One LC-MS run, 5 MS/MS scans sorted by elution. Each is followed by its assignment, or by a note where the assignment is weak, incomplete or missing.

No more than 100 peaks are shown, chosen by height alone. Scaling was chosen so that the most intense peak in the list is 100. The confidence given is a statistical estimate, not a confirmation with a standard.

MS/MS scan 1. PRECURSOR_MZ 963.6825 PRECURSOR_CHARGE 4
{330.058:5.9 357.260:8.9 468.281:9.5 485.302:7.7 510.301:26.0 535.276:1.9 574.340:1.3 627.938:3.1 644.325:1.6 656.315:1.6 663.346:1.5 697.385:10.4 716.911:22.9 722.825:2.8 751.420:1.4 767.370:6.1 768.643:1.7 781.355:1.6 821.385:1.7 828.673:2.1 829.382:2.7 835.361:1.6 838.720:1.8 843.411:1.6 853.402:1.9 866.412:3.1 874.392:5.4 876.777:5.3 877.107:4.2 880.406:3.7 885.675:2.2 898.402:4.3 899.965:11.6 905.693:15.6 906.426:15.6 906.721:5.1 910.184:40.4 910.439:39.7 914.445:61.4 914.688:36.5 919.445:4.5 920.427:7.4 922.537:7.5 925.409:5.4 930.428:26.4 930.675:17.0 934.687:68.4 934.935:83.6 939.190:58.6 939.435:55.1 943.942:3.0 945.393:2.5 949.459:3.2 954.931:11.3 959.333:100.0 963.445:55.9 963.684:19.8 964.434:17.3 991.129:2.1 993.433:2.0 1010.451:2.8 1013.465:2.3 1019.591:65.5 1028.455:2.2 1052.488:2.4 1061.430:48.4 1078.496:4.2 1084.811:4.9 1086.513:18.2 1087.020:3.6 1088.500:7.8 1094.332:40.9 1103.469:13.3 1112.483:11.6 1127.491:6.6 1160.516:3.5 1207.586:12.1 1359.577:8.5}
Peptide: ESEKS(+79.97)LENETLNKEEDC(+57.02)HS(+79.97)PTSKPPKPDQPLK
Certainty: 0.40
Competing matches: ES(+79.97)EKSLENETLNKEEDC(+57.02)HS(+79.97)PTSKPPKPDQPLK - 0.40; ESEKSLENET(+79.97)LNKEEDC(+57.02)HS(+79.97)PTSKPPKPDQPLK - 0.05
The peaks do not settle the modification site.
Taxon: Homo sapiens | Measured neutral mass: 3850.701 Da
What each peak is (first sequence): 1019.591 (y_9); 939.190 (prec-H3PO4++++); 939.435 (prec-H3PO4++++ isotope); 510.301 (y_9++); 716.911 (y_13++); 963.684 (prec++++); 1086.513 (y_19-H3PO4++); 1207.586 (y_21-H3PO4++); 899.965 (y_16-H3PO4++); 697.385 (y_6); 468.281 (y_4-NH3); 485.302 (y_4); 922.537 (y_8); 1084.811 (b_27+++); 1087.020 (y_19-H3PO4++ isotope); 1028.455 (b_9-H3PO4); 656.315 (b_6-H3PO4); 663.346 (PPKPDQ internal); 751.420 (y_14-H3PO4++); 574.340 (y_10++)

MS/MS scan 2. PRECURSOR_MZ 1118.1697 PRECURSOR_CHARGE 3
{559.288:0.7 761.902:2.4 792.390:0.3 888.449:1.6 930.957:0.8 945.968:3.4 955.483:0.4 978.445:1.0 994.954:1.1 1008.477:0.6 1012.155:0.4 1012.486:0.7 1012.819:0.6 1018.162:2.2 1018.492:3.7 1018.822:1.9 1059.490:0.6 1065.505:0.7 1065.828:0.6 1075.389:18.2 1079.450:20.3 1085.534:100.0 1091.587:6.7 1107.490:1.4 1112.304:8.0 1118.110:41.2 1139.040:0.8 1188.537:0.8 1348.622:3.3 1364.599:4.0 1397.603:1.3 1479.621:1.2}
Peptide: SDSIRPALNSPVERPSS(+79.97)DQEEGETSAQTER
Certainty: 0.25
Competing matches: SDSIRPALNSPVERPS(+79.97)SDQEEGETSAQTER - 0.20; SDSIRPALNS(+79.97)PVERPSSDQEEGETSAQTER - 0.15; anything else - 0.40
The peaks do not settle the modification site.
Measured neutral mass: 3351.487 Da
What each peak is (first sequence): 1364.599 (y_12); 945.968 (b_18-H3PO4++); 1348.622 (y_25-H3PO4++); 761.902 (b_14++); 888.449 (b_17-H3PO4++); 1107.490 (y_10); 1397.603 (y_25++); 1479.621 (y_13); 994.954 (b_18++); 978.445 (y_9); 1139.040 (b_21-H3PO4++); 559.288 (b_5); 792.390 (y_7)

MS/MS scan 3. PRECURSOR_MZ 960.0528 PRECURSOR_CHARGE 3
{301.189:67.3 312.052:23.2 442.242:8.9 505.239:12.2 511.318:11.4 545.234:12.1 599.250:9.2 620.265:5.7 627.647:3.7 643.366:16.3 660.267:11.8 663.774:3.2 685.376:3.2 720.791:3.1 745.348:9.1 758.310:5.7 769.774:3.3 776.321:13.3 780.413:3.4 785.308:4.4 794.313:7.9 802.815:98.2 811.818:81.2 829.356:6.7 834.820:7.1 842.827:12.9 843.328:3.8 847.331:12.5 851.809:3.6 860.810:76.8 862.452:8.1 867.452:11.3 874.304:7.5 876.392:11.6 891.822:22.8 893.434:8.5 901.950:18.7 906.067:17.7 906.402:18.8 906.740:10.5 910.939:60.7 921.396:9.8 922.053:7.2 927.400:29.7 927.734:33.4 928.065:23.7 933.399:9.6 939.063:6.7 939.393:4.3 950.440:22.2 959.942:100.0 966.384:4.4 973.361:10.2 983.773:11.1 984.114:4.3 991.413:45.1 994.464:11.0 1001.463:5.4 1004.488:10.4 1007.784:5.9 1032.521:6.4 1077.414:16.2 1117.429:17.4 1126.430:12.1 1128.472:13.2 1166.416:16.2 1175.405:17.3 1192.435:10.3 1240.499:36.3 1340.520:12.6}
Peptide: GRLDSSEMDHS(+79.97)ENEDYTM(+15.99)SSPLPGK
Certainty: 0.99
Competing matches: none found
Explained intensity: 31% | Taxon: Homo sapiens | Measured neutral mass: 2877.137 Da | Stretches of unproven order: G1-D4, S5-E7, S11-N13, E14-D15, T17-M18, P21-L22, P23-K25
What each peak is: 301.189 (y_3); 991.413 (b_9); 1240.499 (b_22-H3PO4++); 927.734 (prec-H3PO4+++ isotope); 927.400 (prec-H3PO4+++); 928.065 (prec-H3PO4+++ 2nd isotope); 891.822 (b_15++); 1175.405 (b_20-H2O++); 1128.472 (b_10); 842.827 (b_15-H3PO4++); 876.392 (b_8); 511.318 (y_5); 973.361 (b_16++); 599.250 (b_11-H3PO4++); 745.348 (b_7); 442.242 (b_4); 785.308 (b_14-H3PO4++); 843.328 (b_15-H3PO4++ isotope); 769.774 (b_13++); 685.376 (y_7); 663.774 (b_12-H3PO4++); 720.791 (b_13-H3PO4++)

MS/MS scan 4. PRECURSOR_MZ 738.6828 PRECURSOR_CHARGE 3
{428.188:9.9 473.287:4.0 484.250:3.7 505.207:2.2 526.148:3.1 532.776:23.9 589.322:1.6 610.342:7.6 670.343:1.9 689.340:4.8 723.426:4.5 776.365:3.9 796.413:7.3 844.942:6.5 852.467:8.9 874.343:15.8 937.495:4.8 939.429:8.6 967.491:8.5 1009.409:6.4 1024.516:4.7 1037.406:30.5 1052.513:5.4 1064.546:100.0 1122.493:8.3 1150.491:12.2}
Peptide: DRSS(+79.97)PPPGYIPDELHQVAR
Certainty: 0.85
Competing matches: DRS(+79.97)SPPPGYIPDELHQVAR - 0.15
The peaks do not settle the modification site.
Explained intensity: 91% | Taxon: Homo sapiens | Measured neutral mass: 2213.027 Da | Stretches of unproven order: D1-S4, P6-G8, H15-R19
What each peak is (first sequence): 1064.546 (y_9); 1037.406 (b_9); 532.776 (y_9++); 874.343 (b_8); 1150.491 (b_10); 428.188 (b_4-H3PO4); 852.467 (y_7); 939.429 (b_9-H3PO4); 967.491 (y_8); 1122.493 (a_10); 610.342 (y_5); 796.413 (y_14++); 844.942 (y_15++); 1009.409 (a_9); 1052.513 (b_10-H3PO4); 723.426 (y_6); 776.365 (b_8-H3PO4); 484.250 (y_8++); 589.322 (y_10++)

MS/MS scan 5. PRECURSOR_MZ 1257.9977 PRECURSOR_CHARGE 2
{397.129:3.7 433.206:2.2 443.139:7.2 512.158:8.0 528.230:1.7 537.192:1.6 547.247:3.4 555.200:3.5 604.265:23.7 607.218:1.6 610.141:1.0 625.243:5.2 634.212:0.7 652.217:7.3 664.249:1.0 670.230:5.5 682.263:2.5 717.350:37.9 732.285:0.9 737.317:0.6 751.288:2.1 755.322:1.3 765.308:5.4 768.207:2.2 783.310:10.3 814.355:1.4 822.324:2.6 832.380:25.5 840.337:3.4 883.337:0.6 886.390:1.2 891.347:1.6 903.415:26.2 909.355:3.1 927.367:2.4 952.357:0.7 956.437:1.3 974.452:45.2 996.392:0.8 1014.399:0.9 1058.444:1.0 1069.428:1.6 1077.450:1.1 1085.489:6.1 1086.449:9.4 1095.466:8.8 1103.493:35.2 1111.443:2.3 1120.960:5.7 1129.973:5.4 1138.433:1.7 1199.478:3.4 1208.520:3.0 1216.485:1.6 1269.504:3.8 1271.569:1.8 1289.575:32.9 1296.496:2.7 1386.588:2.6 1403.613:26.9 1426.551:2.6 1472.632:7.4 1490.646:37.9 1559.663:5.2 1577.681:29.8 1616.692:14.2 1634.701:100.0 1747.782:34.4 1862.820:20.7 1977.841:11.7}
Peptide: SAS(+79.97)PDDDLGSSNWEAADLGNEER
Certainty: 0.98
Competing matches: none found
Explained intensity: 86% | Taxon: Homo sapiens | Measured neutral mass: 2513.981 Da | Stretches of unproven order: S1-S3, P4-D5, E21-R23
What each peak is: 1634.701 (y_15); 974.452 (y_9); 1490.646 (y_13); 717.350 (y_6); 1103.493 (y_10); 1747.782 (y_16); 1289.575 (y_11); 1577.681 (y_14); 1403.613 (y_12); 903.415 (y_8); 832.380 (y_7); 604.265 (y_5); 1862.820 (y_17); 1616.692 (y_15-H2O); 1977.841 (y_18); 783.310 (b_8-H3PO4); 1095.466 (y_20++); 1472.632 (y_13-H2O); 443.139 (PDDD internal); 1085.489 (y_10-H2O); 670.230 (b_7-H3PO4); 1129.973 (y_21-H3PO4++); 1559.663 (y_14-H2O); 555.200 (b_6-H3PO4); 547.247 (y_4); 840.337 (b_9-H3PO4); 1386.588 (y_12-NH3); 927.367 (b_10-H3PO4); 433.206 (y_3); 768.207 (b_7); 1271.569 (y_11-H2O); 956.437 (y_9-H2O); 886.390 (y_8-NH3); 1014.399 (b_11-H3PO4); 737.317 (y_13-NH3++)

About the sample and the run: Source organism: Homo sapiens. The sample: strain: P31/FUJ; material: acute myeloid leukaemia cell line cells; health: acute myeloid leukaemia; treatment: cytarabine; dose: 2 µM; time: 2 h; extract: phosphopeptide enrichment (TiO2). Protease used: trypsin. Spectra from Q Exactive.